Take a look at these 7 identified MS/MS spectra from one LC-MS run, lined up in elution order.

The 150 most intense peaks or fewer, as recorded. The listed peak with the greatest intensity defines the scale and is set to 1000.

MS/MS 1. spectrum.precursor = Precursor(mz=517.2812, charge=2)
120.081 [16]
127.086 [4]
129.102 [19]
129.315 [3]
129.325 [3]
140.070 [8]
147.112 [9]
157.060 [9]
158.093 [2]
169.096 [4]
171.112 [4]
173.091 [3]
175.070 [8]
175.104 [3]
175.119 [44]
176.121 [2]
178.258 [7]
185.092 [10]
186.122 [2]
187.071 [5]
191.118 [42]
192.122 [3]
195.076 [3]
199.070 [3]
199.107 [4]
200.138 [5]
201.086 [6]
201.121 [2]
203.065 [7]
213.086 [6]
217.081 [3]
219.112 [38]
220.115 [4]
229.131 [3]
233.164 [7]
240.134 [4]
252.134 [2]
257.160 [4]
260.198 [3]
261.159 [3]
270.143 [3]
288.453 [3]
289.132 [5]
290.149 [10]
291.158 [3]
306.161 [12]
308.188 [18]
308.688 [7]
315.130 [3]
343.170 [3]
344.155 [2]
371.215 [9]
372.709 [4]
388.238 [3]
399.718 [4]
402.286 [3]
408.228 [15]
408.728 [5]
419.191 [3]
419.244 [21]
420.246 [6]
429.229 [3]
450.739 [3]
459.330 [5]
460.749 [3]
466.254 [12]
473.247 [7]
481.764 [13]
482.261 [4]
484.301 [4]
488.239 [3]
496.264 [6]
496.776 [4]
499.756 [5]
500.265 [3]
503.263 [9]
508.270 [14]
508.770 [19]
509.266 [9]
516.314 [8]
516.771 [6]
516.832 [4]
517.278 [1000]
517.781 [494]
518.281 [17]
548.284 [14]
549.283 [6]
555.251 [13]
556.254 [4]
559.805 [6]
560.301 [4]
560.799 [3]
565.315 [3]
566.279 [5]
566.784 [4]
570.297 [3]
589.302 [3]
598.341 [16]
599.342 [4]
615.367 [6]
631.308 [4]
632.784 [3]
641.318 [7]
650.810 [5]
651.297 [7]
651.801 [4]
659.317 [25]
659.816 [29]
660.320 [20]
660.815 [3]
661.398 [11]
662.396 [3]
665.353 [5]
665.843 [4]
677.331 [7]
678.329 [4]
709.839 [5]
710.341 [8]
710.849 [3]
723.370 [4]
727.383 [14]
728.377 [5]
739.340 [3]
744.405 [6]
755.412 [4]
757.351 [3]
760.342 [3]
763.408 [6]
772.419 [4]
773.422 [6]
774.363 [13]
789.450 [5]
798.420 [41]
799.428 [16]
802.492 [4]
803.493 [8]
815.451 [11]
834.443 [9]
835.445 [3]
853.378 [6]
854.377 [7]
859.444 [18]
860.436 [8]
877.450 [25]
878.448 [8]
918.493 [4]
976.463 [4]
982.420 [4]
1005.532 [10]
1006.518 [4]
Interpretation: AFAENLGRR
Probability correct: 0.98
Matched peaks:
| m/z | ion |
|---|---|
| 517.278 | p++ |
| 517.781 | p++ isotope |
| 175.119 | y1 |
| 191.118 | a2 |
| 798.420 | y7-NH3 |
| 219.112 | b2 |
| 508.770 | p-NH3++ |
| 308.188 | y5++ |
| 859.444 | b8 |
| 518.281 | p++ 2nd isotope |
| 120.081 | F immonium |
| 598.341 | y5-NH3 |
| 799.428 | y7-NH3 isotope |
| 408.228 | y7++ |
| 727.383 | y6-NH3 |
| 508.270 | p-H2O++ |
| 481.764 | y8++ |
| 815.451 | y7 |
| 290.149 | b3 |
| 371.215 | y3-NH3 |
| 308.688 | y5++ isotope |
| 473.247 | y8-NH3++ |
| 744.405 | y6 |
| 615.367 | y5 |
| 201.086 | int AE |
| 408.728 | y7++ isotope |
| 484.301 | y4-NH3 |
| 171.112 | int LG |
| 372.709 | y6++ |
| 599.342 | y5-NH3 isotope |
| 220.115 | b2 isotope |
| 399.718 | y7-NH3++ |
| 419.191 | b4 |
| 388.238 | y3 |
| 315.130 | int AEN |
| 173.091 | int AE-CO |
| 192.122 | a2 isotope |
| 176.121 | y1 isotope |
| 158.093 | y1-NH3 |
Likely co-fragmented peptide: ETGERPSNEEIMR/3 at m/z 516.58, with y2 306.161, y3 419.244, y4 548.284, y5 677.331, b7 757.351

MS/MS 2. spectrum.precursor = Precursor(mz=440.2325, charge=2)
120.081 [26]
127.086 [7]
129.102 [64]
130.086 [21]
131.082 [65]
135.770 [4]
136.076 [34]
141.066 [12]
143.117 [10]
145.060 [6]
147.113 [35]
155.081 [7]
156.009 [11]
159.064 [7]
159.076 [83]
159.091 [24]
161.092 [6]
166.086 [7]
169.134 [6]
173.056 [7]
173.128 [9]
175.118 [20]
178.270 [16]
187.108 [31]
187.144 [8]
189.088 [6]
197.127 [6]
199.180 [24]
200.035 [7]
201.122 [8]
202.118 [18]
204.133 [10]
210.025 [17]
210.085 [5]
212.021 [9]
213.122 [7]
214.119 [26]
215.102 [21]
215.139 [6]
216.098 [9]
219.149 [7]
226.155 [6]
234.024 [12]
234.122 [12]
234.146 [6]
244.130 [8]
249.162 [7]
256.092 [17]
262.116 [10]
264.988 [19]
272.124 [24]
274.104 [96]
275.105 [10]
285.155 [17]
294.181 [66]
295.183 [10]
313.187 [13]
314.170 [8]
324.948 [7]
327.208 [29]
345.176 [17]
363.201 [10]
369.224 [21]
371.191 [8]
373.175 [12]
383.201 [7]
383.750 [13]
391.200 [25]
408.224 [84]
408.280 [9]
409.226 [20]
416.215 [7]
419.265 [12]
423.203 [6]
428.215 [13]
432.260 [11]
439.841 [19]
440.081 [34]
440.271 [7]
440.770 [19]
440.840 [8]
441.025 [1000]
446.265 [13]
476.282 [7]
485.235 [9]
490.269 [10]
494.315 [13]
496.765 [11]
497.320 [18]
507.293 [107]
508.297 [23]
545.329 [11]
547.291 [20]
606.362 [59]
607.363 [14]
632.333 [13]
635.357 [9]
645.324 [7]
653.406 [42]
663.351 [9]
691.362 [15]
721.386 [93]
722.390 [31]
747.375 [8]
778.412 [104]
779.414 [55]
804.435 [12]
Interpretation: TGDVVNFK
Probability correct: 0.99
Matched peaks:
| m/z | ion |
|---|---|
| 507.293 | y4 |
| 778.412 | y7 |
| 274.104 | b3 |
| 721.386 | y6 |
| 408.224 | y3 |
| 159.076 | b2 |
| 294.181 | y2 |
| 131.082 | a2 |
| 129.102 | y1-H2O |
| 606.362 | y5 |
| 779.414 | y7 isotope |
| 147.113 | y1 |
| 722.390 | y6 isotope |
| 187.108 | int DV-CO |
| 214.119 | int VN |
| 120.081 | F immonium |
| 391.200 | y3-NH3 |
| 272.124 | int GDV |
| 508.297 | y4 isotope |
| 215.102 | int DV |
| 130.086 | y1-NH3 |
| 409.226 | y3 isotope |
| 345.176 | a4 |
| 256.092 | b3-H2O |
| 607.363 | y5 isotope |
| 313.187 | int VVN |
| 428.215 | int DVVN |
| 373.175 | b4 |
| 141.066 | b2-H2O |
| 490.269 | y4-NH3 |
| 275.105 | b3 isotope |
| 295.183 | y2 isotope |
| 314.170 | int DVV |
| 371.191 | int GDVV |
| 173.056 | int GD |
| 145.060 | int GD-CO |

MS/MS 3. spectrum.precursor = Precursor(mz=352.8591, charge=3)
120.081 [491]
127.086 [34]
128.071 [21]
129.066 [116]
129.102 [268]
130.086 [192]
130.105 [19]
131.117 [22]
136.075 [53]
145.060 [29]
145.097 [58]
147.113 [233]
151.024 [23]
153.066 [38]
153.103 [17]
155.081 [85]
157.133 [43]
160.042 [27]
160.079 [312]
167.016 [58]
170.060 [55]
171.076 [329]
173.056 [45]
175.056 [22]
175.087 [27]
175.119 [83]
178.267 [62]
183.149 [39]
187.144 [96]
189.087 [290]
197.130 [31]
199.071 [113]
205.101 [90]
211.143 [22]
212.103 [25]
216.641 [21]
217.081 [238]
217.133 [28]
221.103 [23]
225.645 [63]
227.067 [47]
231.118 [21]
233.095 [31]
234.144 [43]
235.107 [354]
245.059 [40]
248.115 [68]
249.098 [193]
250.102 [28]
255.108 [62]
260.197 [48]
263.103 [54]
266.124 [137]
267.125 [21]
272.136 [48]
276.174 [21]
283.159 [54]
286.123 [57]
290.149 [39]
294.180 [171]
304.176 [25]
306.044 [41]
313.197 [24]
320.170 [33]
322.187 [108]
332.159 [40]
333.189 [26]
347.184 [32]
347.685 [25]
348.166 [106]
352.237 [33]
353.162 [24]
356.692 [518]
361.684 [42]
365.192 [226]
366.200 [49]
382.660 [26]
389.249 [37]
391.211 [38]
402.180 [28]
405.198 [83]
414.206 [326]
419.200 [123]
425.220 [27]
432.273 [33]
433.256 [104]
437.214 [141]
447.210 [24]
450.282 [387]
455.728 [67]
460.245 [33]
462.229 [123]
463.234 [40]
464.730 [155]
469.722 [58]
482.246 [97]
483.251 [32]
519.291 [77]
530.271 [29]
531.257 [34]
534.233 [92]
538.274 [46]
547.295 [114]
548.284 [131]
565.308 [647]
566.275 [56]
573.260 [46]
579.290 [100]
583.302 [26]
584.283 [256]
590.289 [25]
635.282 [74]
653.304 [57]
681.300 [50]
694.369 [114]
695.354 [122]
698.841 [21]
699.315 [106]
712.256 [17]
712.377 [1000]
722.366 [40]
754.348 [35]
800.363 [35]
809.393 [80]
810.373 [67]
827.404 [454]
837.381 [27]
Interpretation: QHVIPGMFK
Probability correct: 0.99
Matched peaks:
| m/z | ion |
|---|---|
| 120.081 | F immonium |
| 129.102 | y1-H2O |
| 147.113 | y1 |
| 365.192 | b3 |
| 249.098 | b2-NH3 |
| 130.086 | y1-NH3 |
| 294.180 | y2 |
| 266.124 | b2 |
| 348.166 | b3-NH3 |
| 579.290 | y5 |
| 482.246 | y4 |
| 248.115 | b2-H2O |
| 455.728 | b8++ |
| 290.149 | y5++ |
| 483.251 | y4 isotope |
| 347.184 | p-NH3+++ |
| 250.102 | b2-NH3 isotope |
| 425.220 | y3 |
| 267.125 | b2 isotope |
| 130.105 | y1-H2O isotope |
Likely co-fragmented peptide: MTDFDRFK/3 at m/z 353.84, with b2 233.095, y3 450.282, y4 565.308, y5 712.377, y6 827.404

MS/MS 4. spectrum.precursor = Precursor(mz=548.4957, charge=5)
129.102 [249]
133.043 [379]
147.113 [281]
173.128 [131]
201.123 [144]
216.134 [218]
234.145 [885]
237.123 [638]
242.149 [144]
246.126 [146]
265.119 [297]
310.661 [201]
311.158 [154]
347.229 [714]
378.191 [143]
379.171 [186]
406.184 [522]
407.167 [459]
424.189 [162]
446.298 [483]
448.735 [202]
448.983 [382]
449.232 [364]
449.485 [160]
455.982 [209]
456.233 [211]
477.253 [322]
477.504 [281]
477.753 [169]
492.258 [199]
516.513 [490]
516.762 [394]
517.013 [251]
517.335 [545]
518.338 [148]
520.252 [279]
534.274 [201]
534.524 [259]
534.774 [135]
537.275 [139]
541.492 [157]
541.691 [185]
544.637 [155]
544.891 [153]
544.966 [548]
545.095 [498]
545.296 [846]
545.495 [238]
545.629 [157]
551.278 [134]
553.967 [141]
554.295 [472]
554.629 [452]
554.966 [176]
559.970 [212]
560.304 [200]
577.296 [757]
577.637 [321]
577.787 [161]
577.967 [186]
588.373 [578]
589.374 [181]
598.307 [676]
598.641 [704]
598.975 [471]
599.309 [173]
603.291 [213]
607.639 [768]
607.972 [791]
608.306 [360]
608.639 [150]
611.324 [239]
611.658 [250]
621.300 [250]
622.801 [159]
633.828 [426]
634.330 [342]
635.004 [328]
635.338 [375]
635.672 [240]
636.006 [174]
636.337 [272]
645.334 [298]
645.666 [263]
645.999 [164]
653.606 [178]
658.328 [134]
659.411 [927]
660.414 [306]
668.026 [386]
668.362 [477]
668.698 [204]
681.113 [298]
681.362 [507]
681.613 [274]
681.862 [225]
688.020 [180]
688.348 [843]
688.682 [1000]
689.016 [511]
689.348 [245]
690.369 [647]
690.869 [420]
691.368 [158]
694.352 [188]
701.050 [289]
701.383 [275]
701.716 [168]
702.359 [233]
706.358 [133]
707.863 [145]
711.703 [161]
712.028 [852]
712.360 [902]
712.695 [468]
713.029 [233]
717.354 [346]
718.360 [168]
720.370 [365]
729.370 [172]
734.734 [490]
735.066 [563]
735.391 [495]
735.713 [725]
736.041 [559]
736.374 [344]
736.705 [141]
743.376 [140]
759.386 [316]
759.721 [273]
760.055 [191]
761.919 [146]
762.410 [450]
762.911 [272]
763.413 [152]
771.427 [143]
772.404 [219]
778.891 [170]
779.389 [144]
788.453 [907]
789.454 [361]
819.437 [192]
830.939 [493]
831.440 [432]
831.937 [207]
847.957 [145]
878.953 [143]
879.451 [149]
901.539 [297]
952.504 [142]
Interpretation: QGTHITVVAHSRPVGHC(cam)LEAAAVLSK
Probability correct: 0.99
Matched peaks:
| m/z | ion |
|---|---|
| 659.411 | y7 |
| 788.453 | y8 |
| 234.145 | y2 |
| 545.296 | p-NH3^5 isotope |
| 347.229 | y3 |
| 588.373 | y6 |
| 735.066 | y21+++ isotope |
| 517.335 | y5 |
| 406.184 | b4-H2O |
| 545.095 | p-NH3^5 |
| 830.939 | b16-NH3++ |
| 734.734 | y21+++ |
| 446.298 | y4 |
| 668.362 | y19+++ isotope |
| 407.167 | b4-NH3 |
| 762.410 | b15-NH3++ |
| 831.440 | b16-NH3++ isotope |
| 668.026 | y19+++ |
| 133.043 | C(cam) immonium |
| 635.338 | y18+++ isotope |
| 720.370 | b7-NH3 |
| 789.454 | y8 isotope |
| 635.004 | y18+++ |
| 660.414 | y7 isotope |
| 901.539 | y9 |
| 701.050 | y20+++ |
| 147.113 | y1 |
| 520.252 | b5-NH3 |
| 701.383 | y20+++ isotope |
| 762.911 | b15-NH3++ isotope |
| 611.658 | y17+++ isotope |
| 621.300 | b6-NH3 |
| 129.102 | y1-H2O |
| 635.672 | y18+++ 2nd isotope |
| 611.324 | y17+++ |
| 545.495 | p-NH3^5 2nd isotope |
| 216.134 | y2-H2O |
| 559.970 | b16+++ |
| 831.937 | b16-NH3++ 2nd isotope |
| 668.698 | y19+++ 2nd isotope |
| 310.661 | b6-H2O++ |
| 560.304 | b16+++ isotope |
| 819.437 | b8-NH3 |
| 589.374 | y6 isotope |
| 636.006 | y18+++ 3rd isotope |
| 701.716 | y20+++ 2nd isotope |
| 311.158 | b6-NH3++ |
| 544.891 | p-H2O^5 |
| 763.413 | b15-NH3++ 2nd isotope |
| 518.338 | y5 isotope |
| 761.919 | b15-H2O++ |
| 847.957 | y16++ |
| 242.149 | int AAV |
| 771.427 | y8-NH3 |
| 537.275 | b5 |

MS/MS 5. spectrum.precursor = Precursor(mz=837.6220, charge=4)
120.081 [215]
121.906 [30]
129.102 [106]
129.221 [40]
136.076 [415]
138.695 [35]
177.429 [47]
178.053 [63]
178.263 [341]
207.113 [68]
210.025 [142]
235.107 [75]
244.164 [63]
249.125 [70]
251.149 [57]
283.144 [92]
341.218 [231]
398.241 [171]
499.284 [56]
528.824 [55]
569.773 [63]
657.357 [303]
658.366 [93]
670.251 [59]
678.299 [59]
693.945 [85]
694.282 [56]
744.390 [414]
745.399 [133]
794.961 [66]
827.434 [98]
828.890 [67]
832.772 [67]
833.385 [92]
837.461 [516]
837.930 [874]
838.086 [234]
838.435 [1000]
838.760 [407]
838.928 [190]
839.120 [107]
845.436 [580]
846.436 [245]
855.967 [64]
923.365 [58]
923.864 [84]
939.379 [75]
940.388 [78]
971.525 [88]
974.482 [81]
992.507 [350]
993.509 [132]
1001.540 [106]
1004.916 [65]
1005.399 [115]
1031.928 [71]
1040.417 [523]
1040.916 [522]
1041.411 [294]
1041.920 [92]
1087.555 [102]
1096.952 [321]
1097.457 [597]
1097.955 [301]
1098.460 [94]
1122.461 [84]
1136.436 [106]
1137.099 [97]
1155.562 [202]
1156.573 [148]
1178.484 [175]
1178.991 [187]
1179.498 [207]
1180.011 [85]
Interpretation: YASDSHTC(cam)VDTKHDEMMAIYFTSGTTGPPK
Probability correct: 0.90
Matched peaks:
| m/z | ion |
|---|---|
| 1097.457 | b19++ isotope |
| 845.436 | y9 |
| 1040.417 | b18++ |
| 1040.916 | b18++ isotope |
| 136.076 | Y immonium |
| 744.390 | y8 |
| 992.507 | y10 |
| 1096.952 | b19++ |
| 657.357 | y7 |
| 1097.955 | b19++ 2nd isotope |
| 1041.411 | b18++ 2nd isotope |
| 846.436 | y9 isotope |
| 341.218 | y3 |
| 120.081 | F immonium |
| 1179.498 | b20++ 2nd isotope |
| 1155.562 | y11 |
| 1178.991 | b20++ isotope |
| 1178.484 | b20++ |
| 398.241 | y4 |
| 1156.573 | y11 isotope |
| 745.399 | y8 isotope |
| 993.509 | y10 isotope |
| 1136.436 | b10 |
| 129.102 | y1-H2O |
| 827.434 | y9-H2O |
| 1098.460 | b19++ 3rd isotope |
| 658.366 | y7 isotope |
| 1041.920 | b18++ 3rd isotope |
| 693.945 | b18+++ |
| 974.482 | y10-H2O |
| 939.379 | b16++ |
| 235.107 | b2 |
| 249.125 | int FT |
| 207.113 | a2 |
| 244.164 | y2 |
| 569.773 | y11-NH3++ |
| 694.282 | b18+++ isotope |
| 499.284 | y5 |

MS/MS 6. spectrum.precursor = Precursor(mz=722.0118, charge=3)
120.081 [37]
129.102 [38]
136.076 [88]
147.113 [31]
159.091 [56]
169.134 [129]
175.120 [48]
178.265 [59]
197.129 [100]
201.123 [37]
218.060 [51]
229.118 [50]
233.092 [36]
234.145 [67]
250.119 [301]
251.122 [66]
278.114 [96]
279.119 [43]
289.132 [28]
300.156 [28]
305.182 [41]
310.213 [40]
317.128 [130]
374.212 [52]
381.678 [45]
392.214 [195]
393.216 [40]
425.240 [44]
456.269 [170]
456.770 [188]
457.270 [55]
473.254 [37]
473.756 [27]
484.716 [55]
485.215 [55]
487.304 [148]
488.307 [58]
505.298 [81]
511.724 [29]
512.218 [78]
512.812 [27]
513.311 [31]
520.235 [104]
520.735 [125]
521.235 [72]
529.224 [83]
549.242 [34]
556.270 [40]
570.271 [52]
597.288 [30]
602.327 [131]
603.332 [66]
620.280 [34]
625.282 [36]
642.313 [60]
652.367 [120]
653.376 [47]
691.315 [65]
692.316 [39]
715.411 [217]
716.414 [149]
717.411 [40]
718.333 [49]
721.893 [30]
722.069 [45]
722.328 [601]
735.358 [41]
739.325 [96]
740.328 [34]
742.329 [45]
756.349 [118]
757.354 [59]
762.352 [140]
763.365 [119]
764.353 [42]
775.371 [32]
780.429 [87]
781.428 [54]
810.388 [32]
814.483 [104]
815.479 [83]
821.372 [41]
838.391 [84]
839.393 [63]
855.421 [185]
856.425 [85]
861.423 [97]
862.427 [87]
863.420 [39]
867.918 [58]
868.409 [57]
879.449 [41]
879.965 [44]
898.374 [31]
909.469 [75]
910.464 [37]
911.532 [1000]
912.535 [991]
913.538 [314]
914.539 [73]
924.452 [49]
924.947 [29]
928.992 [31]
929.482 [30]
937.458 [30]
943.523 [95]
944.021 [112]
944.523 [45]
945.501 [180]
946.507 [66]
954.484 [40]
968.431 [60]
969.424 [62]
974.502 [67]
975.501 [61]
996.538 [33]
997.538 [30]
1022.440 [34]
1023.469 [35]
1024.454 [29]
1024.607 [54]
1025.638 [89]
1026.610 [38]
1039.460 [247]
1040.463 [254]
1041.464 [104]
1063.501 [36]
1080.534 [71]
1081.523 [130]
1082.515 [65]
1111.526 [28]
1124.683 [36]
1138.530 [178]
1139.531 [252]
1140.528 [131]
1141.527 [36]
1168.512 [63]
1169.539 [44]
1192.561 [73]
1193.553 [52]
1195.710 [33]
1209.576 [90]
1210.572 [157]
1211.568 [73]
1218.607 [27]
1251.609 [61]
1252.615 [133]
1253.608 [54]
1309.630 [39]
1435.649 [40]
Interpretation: C(cam)GVIGEIGC(cam)SWPLTDSERK
Probability correct: 0.90
Matched peaks:
| m/z | ion |
|---|---|
| 945.501 | y8 |
| 317.128 | b3 |
| 946.507 | y8 isotope |
| 1082.515 | p++ |
| 159.091 | W immonium |
| 218.060 | b2 |
| 924.452 | y16++ |
| 718.333 | y12++ |
| 735.358 | y6 |
| 129.102 | y1-H2O |
| 473.254 | y8++ |
| 147.113 | y1 |
| 924.947 | y16++ isotope |
| 289.132 | a3 |
| 473.756 | y8++ isotope |
| 1218.607 | y10 |
Likely co-fragmented peptide: NYPEGHQAAAVLPVLDLAQR/3 at m/z 721.38, with y1 175.120, b2 278.114, y3 374.212, y5 602.327, y6 715.411, y7 814.483, y8 911.532, b10 1039.460, b11 1138.530, b12 1251.609

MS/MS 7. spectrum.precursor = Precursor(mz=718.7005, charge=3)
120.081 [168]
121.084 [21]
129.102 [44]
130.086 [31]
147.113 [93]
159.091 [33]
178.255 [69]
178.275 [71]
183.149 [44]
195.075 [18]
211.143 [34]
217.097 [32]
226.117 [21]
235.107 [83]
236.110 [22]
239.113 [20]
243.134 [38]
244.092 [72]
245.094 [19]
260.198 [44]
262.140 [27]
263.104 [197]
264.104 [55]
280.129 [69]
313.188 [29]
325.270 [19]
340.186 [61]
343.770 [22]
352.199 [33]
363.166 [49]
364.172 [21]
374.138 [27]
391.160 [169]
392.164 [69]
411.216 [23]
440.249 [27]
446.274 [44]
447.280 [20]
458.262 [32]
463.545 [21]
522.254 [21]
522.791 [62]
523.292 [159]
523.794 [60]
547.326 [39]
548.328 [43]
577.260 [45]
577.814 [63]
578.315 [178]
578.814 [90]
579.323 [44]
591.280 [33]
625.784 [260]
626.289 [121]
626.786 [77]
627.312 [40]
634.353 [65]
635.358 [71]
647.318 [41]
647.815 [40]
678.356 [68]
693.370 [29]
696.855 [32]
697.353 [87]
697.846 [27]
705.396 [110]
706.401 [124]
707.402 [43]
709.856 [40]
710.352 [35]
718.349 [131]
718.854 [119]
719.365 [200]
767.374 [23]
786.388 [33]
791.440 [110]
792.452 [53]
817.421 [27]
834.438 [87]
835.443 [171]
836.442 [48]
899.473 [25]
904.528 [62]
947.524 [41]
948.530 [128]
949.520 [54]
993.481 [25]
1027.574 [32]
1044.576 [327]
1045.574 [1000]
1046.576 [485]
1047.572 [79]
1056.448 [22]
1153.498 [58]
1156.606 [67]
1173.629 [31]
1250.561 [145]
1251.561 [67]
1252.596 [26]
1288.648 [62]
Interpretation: THLPTQLLPPSFWTNNC(cam)K
Probability correct: 0.90
Matched peaks:
| m/z | ion |
|---|---|
| 625.784 | y10++ |
| 120.081 | F immonium |
| 1250.561 | y10 |
| 626.289 | y10++ isotope |
| 791.440 | b7 |
| 147.113 | y1 |
| 626.786 | y10++ 2nd isotope |
| 678.356 | b6 |
| 1251.561 | y10 isotope |
| 904.528 | b8 |
| 1153.498 | y9 |
| 577.260 | y9++ |
| 129.102 | y1-H2O |
| 352.199 | b3 |
| 159.091 | W immonium |
| 130.086 | y1-NH3 |
| 1056.448 | y8 |
| 121.084 | F immonium isotope |
| 239.113 | b2 |
Likely co-fragmented peptide: FDQPLEASTWLK/2 at m/z 717.87, with y2 260.198, b2 263.104, b3 391.160, y3 446.274, y4 547.326, y5 634.353, y6 705.396, y7 834.438, y8 947.524, y9 1044.576

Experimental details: The sample material stems from Mus musculus. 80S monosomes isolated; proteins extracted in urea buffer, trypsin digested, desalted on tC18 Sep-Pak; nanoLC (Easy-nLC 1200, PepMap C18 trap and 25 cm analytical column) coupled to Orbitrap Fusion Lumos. The sample: material: kidney; time: adult; extract: 80S ribosome (monosome) proteins. Digestion of the proteins employed trypsin. The instrument was Orbitrap Fusion Lumos, and the fragmentation method was HCD.